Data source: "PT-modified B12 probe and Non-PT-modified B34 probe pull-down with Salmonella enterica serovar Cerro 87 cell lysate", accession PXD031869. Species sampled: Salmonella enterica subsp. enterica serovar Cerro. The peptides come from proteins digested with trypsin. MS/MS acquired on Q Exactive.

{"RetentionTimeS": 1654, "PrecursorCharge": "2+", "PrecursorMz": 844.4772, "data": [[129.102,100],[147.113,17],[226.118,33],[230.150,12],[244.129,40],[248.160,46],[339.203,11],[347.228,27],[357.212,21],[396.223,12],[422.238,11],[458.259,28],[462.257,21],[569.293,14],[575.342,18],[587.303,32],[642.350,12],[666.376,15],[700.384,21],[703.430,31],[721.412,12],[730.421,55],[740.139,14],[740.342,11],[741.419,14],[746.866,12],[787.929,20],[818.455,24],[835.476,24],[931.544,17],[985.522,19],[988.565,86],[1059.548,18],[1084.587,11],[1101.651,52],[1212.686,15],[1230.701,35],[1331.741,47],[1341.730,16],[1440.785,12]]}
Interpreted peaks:
y1 +K: 147.113
y2 +T: 248.160
y3 +V: 347.228
y4 +D: 462.257
y5 +L: 575.342
y6 +K: 703.430
y7 +D: 818.455
y8 +L: 931.544
y9 +G: 988.565
y10 +L: 1101.651
y11 +E: 1230.701
y12 +T: 1331.741
y12²⁺: 666.376
y13²⁺ +K: 730.421
y14²⁺ +D: 787.929
b3 +IDK: 357.212
b4 +T: 458.259
b5 +E: 587.303
b6 +L: 700.384
b9 +GLD: 985.522
b12 +KLD: 1341.730
b13 +V: 1440.785
y1-H2O: 129.102
y2-H2O: 230.150
y11-H2O: 1212.686
y13-H2O²⁺: 721.412
b3-H2O: 339.203
b5-H2O: 569.293
precursor-H2O²⁺: 835.476
internal DK: 244.129
Possible peptides:
1) IDKTELGLDKLDVTK	confident
Mods: none
Formula: C74H130N18O26
Intensity explained: 86%
Bond coverage: 14 of 14
Neutral mass: 1686.940 Da